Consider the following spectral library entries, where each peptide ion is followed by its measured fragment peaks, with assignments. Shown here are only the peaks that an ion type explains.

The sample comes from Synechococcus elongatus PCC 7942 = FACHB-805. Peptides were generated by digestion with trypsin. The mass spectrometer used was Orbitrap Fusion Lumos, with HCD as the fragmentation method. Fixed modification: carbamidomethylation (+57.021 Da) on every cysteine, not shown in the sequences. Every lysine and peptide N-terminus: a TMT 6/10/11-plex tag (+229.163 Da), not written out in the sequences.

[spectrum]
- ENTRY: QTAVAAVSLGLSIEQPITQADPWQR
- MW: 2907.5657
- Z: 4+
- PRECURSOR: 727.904
m/z	relative abundance [%]	annotation
143.1179	8	internal-AV-CO
159.0918	7	W immonium
171.1128	9	internal-AV
173.1284	23	internal-SL-CO
175.1189	14	y1
183.1493	22	internal-PI-CO
201.1235	21	internal-SL
211.1443	9	internal-PI
230.1138	8	internal-TQ
240.0981	9	internal-EQ-H2O
240.1345	16	internal-AVS-H2O
258.1087	9	internal-EQ
258.1449	26	internal-AVS
530.3135	24	b3
569.2834	7	y4-NH3
586.3096	100	y4
629.3822	47	b4
700.4188	61	b5
701.3383	12	y5
771.4558	67	b6
772.3754	14	y6
870.5248	17	b7
900.4326	10	y7
939.5454	20	b8-H2O
957.5564	17	b8
1001.4792	35	y8
1211.6162	36	y10
Confidence: 90%

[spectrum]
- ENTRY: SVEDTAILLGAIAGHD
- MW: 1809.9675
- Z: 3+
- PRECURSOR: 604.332
m/z	relative abundance [%]	annotation
110.0712	36	H immonium
195.0875	13	internal-GH
230.1703	38	tag ion
242.1501	11	internal-LGA
271.1038	38	y2
328.1252	33	y3
399.1623	29	y4
416.2704	10	b2
512.2466	12	y5
545.3123	10	b3
640.3045	33	y7
660.3400	25	b4
743.3776	16	b5-H2O
753.3878	16	y8
761.3876	32	b5
804.4295	13	a6
832.4245	100	b6
866.4725	10	y9
945.5084	40	b7
1058.5927	9	b8
Confidence: 99%

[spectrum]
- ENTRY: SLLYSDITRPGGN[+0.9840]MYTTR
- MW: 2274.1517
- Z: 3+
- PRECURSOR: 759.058
m/z	relative abundance [%]	annotation
112.0871	14	R-NH3 immonium
136.0759	61	Y immonium
158.0925	13	y1-NH3
175.1192	63	y1
230.1706	47	tag ion
259.1404	17	y2-NH3
276.1673	11	y2
289.2078	9	a1
317.2028	27	b1
360.1880	11	y3-NH3
402.2916	10	a2
430.2869	29	b2
499.2247	10	y9++
543.3710	43	b3
639.8671	23	b9++
671.3190	100	y5
684.3414	58	y12++
706.4348	17	b4
753.0539	13	parent-H2O+++
802.9285	81	b13++
866.9027	11	y15++
868.4531	18	b14++
900.3867	12	y8
908.4936	69	b6
923.4435	10	y16++
949.9806	9	b15++
979.9869	8	y17++
997.4418	61	y9
1021.5806	9	b7
Confidence: 98%

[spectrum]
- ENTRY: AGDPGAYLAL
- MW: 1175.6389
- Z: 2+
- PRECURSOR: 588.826
m/z	relative abundance [%]	annotation
132.1019	8	y1
136.0757	100	Y immonium
185.1285	5	y2-H2O
203.1391	10	y2
226.1190	1	internal-PGA
230.1702	9	tag ion
235.1080	2	internal-AY
249.1600	5	internal-YL-CO
277.1550	3	internal-YL
301.2080	2	b1
358.2287	2	b2
473.2556	39	b3
627.3298	23	b5
670.3723	18	a6
698.3670	75	b6
833.4341	13	a7
861.4293	32	b7
974.5139	3	b8
Confidence: 99%

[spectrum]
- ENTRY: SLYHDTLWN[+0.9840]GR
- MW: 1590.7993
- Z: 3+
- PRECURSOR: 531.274
m/z	relative abundance [%]	annotation
110.0713	100	H immonium
136.0758	23	Y immonium
158.0925	8	y1-NH3
159.0918	11	W immonium
175.1191	14	y1
215.1126	5	y2-NH3
230.1705	6	tag ion
232.1407	63	y2
253.0935	9	internal-HD
317.2027	13	b1
330.1412	7	y3-NH3
347.1676	25	y3
365.7080	15	b4++
402.2918	9	a2
423.2218	41	b5++
430.2866	45	b2
464.7401	11	b6-H2O++
473.7455	12	b6++
516.2196	3	y4-NH3
533.2470	26	y4
565.3552	13	a3
593.3501	67	b3
646.3307	9	y5
747.3782	17	y6
862.4053	17	y7
Confidence: 99%